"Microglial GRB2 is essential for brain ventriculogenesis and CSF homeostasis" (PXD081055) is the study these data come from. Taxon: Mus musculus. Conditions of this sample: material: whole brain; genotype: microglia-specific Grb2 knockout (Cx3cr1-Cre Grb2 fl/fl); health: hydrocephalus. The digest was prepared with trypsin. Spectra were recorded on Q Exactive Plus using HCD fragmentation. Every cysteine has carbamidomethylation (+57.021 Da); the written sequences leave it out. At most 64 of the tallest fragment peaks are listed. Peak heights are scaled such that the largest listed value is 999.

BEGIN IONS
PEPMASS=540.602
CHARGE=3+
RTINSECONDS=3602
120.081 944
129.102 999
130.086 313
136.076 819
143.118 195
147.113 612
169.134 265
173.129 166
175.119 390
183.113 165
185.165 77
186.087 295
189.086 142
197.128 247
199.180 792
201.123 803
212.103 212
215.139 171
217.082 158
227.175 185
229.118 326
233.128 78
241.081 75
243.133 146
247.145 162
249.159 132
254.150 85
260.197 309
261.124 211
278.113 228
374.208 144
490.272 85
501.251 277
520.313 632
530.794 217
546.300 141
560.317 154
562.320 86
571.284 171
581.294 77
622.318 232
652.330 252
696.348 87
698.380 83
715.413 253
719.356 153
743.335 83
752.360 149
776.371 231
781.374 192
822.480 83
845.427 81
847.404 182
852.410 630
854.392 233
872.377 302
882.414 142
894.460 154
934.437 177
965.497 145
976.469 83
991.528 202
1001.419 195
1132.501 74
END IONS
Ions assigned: y1-H2O = 129.102, y1-NH3 = 130.086, imm(Y) = 136.076, y1 = 147.113, a2 = 201.123, b2 = 229.118, y2 = 260.197, internal PYL = 374.208, y4 = 520.313, y12++ = 696.348, y13-NH3++ = 752.360
Candidate: VEEGDGEIRDPYLK
Chance of being right: 0.90
Alternative assignments: none
Molecular formula: C70H110N18O26
Calculated mass: 1618.7839 Da
Share of listed intensity explained: 32%
Cleavages seen: 4 of 13
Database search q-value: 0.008
Source protein: Adenylate cyclase type 2 (Adcy2, Q80TL1)
Location: 440-453
Measured neutral mass: 1618.784 Da